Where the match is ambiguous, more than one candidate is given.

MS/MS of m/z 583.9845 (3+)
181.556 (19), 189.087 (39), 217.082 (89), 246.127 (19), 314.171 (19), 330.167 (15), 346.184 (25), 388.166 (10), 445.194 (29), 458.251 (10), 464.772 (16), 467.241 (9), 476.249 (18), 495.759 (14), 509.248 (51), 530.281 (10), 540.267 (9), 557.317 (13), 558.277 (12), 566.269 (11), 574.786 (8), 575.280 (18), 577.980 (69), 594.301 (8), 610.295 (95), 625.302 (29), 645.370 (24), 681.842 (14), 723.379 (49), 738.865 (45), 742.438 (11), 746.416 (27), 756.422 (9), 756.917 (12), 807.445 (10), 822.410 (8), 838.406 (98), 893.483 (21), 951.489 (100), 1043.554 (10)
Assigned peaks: 577.980 precursor-H2O³⁺, 464.772 y7²⁺, 495.759 b9-H2O²⁺, 557.317 y4, 756.917 y12²⁺ M+1, 742.438 y5, 458.251 y3, 1043.554 y8, 756.422 y12²⁺, 594.301 b5, 822.410 b7
Putative peptide: HTLNQIDSVK[Carbamidomethyl]VWPR (prob. 0.75)
Neutral mass: 1748.932 Da

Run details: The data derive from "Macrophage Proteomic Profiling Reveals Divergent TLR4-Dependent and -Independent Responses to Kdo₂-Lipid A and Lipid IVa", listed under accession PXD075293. In terms of species, the sample is from Mus musculus. The digest was prepared with trypsin. Which instrument and fragmentation? LTQ Orbitrap Elite and HCD.